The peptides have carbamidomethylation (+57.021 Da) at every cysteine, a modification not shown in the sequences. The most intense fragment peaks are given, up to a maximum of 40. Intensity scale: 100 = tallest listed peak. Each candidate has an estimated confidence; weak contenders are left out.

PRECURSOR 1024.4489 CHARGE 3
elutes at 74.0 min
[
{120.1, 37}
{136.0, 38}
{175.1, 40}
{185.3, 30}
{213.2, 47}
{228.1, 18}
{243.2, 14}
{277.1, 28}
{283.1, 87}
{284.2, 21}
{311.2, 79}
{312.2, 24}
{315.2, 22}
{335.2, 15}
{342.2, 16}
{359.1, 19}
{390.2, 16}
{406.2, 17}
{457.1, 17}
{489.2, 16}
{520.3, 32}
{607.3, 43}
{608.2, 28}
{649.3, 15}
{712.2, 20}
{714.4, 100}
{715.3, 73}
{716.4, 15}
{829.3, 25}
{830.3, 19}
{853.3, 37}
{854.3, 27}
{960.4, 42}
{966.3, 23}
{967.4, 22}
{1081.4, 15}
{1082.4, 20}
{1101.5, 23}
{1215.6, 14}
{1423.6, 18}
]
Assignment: GAGGGDYHDQGGNHWIDDHIATPM[+15.9949]SKYR
Conf.: about even
Precursor neutral mass: 3070.325 Da
Identified fragments:
- 136.0: Imm-Y
- 175.1: y1
- 243.2: b4
- 277.1: y4(2+)
- 1082.4: y9

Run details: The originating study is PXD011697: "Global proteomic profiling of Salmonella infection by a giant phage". In terms of species, the sample is from Salmonella phage SPN3US. Recorded for this sample: material: cells; medium: M9CA medium with glucose. Peptides were produced with trypsin as the protease. MS used: Orbitrap Fusion Lumos. The fragment scans are low resolution (about ±0.5 m/z).